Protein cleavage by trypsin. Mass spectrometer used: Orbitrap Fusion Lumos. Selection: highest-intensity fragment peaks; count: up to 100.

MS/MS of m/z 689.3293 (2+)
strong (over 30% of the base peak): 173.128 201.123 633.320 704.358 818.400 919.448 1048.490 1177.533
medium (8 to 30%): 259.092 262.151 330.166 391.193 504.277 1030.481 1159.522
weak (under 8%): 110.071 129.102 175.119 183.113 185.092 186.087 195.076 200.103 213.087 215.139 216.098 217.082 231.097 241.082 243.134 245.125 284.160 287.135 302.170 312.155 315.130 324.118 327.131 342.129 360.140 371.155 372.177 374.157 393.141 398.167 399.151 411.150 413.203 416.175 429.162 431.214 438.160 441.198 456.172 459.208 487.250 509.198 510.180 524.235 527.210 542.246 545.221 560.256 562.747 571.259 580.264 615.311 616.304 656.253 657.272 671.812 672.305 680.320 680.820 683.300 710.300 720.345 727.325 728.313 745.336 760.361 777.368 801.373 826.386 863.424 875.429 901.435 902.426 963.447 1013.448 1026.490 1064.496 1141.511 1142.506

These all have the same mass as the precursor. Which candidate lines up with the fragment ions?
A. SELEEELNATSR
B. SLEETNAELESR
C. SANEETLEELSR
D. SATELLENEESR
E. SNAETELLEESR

Result: B, SLEETNAELESR. Series b and y, matched ions: 7 for A, 15 for B, 5 for C, 3 for D and 5 for E.

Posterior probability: 99%
Peak labels:
mz,ion
173.13,a2
175.12,y1
183.11,b2-H2O
186.09,int NA
201.12,b2
213.09,int ET-H2O
215.14,int LE-CO
216.10,int TN
217.08,int ES
231.10,int ET
241.08,int EE-H2O
243.13,int LE
245.13,y2-NH3
259.09,int EE
262.15,y2
287.14,int TNA
302.17,a3
312.16,b3-H2O
315.13,int NAE
330.17,b3
342.13,int EET-H2O
360.14,int EET
372.18,int LEE
391.19,y3
416.18,int ETNA
431.21,a4
441.20,b4-H2O
459.21,b4
487.25,y4-NH3
504.28,y4
542.25,b5-H2O
560.26,b5
580.26,y10-H2O²⁺
615.31,y5-H2O
633.32,y5
657.27,b6-NH3
680.32,precursor-H2O²⁺
680.82,precursor-NH3²⁺
704.36,y6
727.33,b7-H2O
728.31,b7-NH3
745.34,b7
801.37,y7-NH3
818.40,y7
901.44,y8-H2O
902.43,y8-NH3
919.45,y8
1030.48,y9-H2O
1048.49,y9
1159.52,y10-H2O
1177.53,y10